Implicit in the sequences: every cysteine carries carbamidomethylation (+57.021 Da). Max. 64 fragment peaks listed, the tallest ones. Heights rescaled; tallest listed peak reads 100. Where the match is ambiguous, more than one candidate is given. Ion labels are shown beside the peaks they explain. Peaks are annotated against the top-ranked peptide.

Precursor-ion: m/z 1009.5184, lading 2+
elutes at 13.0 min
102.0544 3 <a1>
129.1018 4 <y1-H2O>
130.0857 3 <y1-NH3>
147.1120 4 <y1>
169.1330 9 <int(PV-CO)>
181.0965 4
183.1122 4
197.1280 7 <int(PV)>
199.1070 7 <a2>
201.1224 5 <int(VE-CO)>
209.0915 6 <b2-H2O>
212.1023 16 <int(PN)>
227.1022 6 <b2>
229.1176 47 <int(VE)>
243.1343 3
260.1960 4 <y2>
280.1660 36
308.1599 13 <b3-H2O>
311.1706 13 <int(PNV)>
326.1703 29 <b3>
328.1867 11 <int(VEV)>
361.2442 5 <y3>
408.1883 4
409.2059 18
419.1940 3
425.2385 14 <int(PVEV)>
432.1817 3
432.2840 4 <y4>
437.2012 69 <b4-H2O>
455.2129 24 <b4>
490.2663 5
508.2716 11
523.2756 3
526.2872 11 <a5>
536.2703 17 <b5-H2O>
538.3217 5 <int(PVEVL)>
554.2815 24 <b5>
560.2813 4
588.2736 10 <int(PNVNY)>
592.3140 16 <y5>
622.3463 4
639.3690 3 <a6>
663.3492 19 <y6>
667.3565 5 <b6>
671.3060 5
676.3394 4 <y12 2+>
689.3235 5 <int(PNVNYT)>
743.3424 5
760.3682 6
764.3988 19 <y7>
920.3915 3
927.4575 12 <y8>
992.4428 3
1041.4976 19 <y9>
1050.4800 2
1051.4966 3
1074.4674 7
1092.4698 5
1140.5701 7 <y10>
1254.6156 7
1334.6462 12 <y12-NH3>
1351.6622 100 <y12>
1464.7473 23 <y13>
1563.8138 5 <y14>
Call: EPVEVLPNVNYTACATLK
Conf.: 99%
Theoretical neutral mass: 2017.0190 Da; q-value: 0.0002

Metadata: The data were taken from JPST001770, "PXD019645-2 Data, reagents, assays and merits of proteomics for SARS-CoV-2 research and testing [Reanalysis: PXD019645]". The enzyme used for digestion was trypsin. The instrument used was Orbitrap Fusion Lumos.